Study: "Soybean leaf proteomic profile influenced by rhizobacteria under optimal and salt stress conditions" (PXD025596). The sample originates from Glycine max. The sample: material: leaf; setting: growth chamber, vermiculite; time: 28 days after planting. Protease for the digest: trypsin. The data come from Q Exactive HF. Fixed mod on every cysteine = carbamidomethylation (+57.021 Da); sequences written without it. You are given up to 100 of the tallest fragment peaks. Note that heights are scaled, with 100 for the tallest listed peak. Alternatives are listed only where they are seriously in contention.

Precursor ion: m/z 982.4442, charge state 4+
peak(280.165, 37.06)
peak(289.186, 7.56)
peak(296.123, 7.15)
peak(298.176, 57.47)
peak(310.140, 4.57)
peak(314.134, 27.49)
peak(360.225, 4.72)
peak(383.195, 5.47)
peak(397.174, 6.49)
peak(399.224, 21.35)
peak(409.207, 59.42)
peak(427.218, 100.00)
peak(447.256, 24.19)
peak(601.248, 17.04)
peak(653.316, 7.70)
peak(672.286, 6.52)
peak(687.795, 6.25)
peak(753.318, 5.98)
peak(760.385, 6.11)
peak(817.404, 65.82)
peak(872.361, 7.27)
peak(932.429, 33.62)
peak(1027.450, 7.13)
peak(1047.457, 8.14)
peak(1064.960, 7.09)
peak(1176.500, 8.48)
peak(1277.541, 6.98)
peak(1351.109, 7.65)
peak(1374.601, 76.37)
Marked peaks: 289.186 is y3 +AAK, 360.225 is y4 +A, 447.256 is y5 +S, 760.385 is y8 +PSE, 817.404 is y9 +G, 409.207 is y9++, 932.429 is y10 +D, 1047.457 is y11 +D, 1176.500 is y12 +E, 1277.541 is y13 +T, 1374.601 is y14 +P, 687.795 is y14++, 1064.960 is y21++, 298.176 is b3 +TVP, 280.165 is b3-H2O, 296.123 is int(PES-H2O), 314.134 is int(PES), 427.218 is int(PVTE), 601.248 is int(PESTGE), 653.316 is int(PVTEPE)
Candidate: TVPVTEPESTGEAAESNVHDAESSKPTEDDGPSESAAAK
Certainty: 90%
Molecular formula: C160H252N44O71
Precursor error: +0.4 ppm
Intensity explained: 89%
Cleavages seen: 12 of 38
Source protein: Cytochrome b5 heme-binding domain-containing protein (LOC100807452, K7MIH4)
Protein positions: 171-209
Precursor neutral mass: 3925.748 Da
Order not fixed by the main ion series: T1-P3, V4-V18, H19-K25, P32-E34, A37-K39